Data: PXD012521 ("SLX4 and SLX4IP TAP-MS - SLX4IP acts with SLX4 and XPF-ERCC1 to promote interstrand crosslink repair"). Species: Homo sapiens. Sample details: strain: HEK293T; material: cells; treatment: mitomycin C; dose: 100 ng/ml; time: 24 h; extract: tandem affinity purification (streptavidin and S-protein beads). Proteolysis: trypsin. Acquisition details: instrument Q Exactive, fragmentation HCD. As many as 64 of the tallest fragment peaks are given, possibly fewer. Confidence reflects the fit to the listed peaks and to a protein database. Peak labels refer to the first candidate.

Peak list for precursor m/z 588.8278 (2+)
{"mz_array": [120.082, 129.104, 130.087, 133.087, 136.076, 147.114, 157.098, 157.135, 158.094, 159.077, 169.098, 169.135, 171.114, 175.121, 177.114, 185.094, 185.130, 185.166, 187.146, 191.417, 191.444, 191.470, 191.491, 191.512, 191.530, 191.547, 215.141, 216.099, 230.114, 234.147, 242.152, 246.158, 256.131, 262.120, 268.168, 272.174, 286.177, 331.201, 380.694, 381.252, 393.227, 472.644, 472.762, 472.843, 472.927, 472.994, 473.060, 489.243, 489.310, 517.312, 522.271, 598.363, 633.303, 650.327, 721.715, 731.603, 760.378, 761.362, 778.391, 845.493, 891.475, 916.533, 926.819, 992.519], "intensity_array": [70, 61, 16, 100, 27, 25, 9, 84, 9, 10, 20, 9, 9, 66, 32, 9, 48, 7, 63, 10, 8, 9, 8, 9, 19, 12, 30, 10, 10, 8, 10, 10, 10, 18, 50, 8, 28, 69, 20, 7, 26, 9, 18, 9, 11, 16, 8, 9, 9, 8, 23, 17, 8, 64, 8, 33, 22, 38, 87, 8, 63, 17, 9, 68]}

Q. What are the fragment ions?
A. immonium F = 120.082; a2 = 157.135; y1-NH3 = 158.094; y1 = 175.121; b2 = 185.130; LT-CO internal = 187.146; LT internal = 215.141; LQ internal = 242.152; y2 = 246.158; b3-H2O = 268.168; b3 = 286.177; y6-H2O^2 = 380.694; b4-H2O = 381.252; y3 = 393.227; y4 = 522.271; y5-NH3 = 633.303; y5 = 650.327; y6-H2O = 760.378; y6-NH3 = 761.362; y6 = 778.391; y7 = 891.475; y8 = 992.519

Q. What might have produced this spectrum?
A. ALTLQQEFAR
Conf.: 0.99
Lower-ranked matches: none found

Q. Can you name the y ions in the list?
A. y1, y2, y3, y4, y5, y6, y7 and y8.

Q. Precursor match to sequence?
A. Error in ppm: +9.5 (calculated m/z 588.8222).

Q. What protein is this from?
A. Structure-specific endonuclease subunit SLX4 (SLX4, Q8IY92), residues 269 to 278.

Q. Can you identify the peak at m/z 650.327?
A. What appears at m/z 650.327 is y5, namely the last 5 residues (QEFAR), charge 1+.